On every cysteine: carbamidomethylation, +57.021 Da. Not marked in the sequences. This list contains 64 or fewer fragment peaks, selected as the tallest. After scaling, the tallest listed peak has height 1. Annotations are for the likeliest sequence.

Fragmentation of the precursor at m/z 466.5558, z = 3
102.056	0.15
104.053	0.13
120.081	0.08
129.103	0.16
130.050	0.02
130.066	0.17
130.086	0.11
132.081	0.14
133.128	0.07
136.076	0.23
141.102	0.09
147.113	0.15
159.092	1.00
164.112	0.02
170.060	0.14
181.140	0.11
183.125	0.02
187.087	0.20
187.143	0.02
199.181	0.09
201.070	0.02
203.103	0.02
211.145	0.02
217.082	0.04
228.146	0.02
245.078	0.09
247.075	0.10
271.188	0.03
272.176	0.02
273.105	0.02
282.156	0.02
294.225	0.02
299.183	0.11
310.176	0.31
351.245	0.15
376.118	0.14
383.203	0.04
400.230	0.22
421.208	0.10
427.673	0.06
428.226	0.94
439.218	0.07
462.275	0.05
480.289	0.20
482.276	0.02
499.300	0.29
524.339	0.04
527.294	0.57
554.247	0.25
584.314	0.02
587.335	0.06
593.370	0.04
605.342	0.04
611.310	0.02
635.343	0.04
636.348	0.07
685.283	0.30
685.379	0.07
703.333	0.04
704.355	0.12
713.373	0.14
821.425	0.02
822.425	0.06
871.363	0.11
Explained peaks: 147.113 = y1, 310.176 = y2, 439.218 = y3, 554.247 = y4, 685.283 = y5, 871.363 = y6, 228.146 = b2, 299.183 = b3, 428.226 = b4, 527.294 = b5, 713.373 = b6, 129.103 = y1-H2O, 130.086 = y1-NH3, 421.208 = y3-H2O, 427.673 = y6-NH3++, 282.156 = b3-NH3, 271.188 = a3, 400.230 = a4, 499.300 = a5, 685.379 = a6, 217.082 = internal DE-CO, 245.078 = internal DE, 247.075 = internal MD, 376.118 = internal MDE, 102.056 = E immonium, 104.053 = M immonium, 136.076 = Y immonium, 159.092 = W immonium
Call: RAAEVWMDEYK (secure)
Mods: none | Precursor error: +0.7 ppm | Backbone bonds with an ion: 9 of 10 | Residues whose order the peaks leave open: R1-A2

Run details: The specimen is from Homo sapiens. The sample: material: cultured cells; method: SILAC triplex (light, medium, heavy), Q Exactive HCD DDA; mixed cell types: embryonic stem cells, embryonic stem cell-derived MSC, bone marrow-derived MSC; extract: chromatin-bound protein fraction; fraction: 2. MS2 fragmentation method: HCD.